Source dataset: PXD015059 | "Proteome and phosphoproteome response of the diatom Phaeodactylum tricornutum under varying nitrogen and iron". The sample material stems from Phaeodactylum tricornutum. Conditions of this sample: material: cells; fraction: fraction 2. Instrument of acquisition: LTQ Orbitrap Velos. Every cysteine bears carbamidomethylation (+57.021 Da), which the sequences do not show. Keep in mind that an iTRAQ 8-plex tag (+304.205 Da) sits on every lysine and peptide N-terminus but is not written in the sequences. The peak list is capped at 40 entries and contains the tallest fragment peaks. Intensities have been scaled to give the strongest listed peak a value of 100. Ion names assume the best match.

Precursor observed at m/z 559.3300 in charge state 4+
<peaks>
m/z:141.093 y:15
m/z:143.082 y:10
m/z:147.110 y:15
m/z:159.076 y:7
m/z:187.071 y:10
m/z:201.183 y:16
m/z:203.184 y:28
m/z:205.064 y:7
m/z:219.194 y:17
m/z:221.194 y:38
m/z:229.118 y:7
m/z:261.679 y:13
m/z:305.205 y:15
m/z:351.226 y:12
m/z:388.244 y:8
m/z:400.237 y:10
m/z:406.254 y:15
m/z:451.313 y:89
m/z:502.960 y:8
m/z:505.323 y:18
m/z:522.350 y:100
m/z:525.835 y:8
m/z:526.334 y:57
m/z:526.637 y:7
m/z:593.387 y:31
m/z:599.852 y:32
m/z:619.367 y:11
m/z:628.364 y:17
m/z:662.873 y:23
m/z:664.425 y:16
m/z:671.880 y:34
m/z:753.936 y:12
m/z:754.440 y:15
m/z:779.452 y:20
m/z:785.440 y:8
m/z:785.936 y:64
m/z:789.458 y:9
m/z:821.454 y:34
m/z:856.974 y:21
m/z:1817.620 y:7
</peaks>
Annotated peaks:
y1	451.313
y2	522.350
y2^2+	261.679
y3	593.387
y4	664.425
y5	779.452
b1	406.254
b2	505.323
b3	619.367
b4^2+	526.334
b5^2+	599.852
b6^2+	628.364
b7^2+	671.880
b9^2+	785.936
b10^2+	821.454
b11^2+	856.974
b7-18^2+	662.873
internal AA	143.082
internal DA-28	159.076
internal DA	187.071
internal M(+15.99)G	205.064
internal ID	229.118
tag ion	305.205
Best match: TVNKM(+15.99)GSIDAAAK
How sure: 99%
Mods: oxidation on M5 | Calculated monoisotopic mass: 2233.2868 Da | Error: +1.8 ppm | Matched intensity: 74% | Cleavages seen: 12 of 12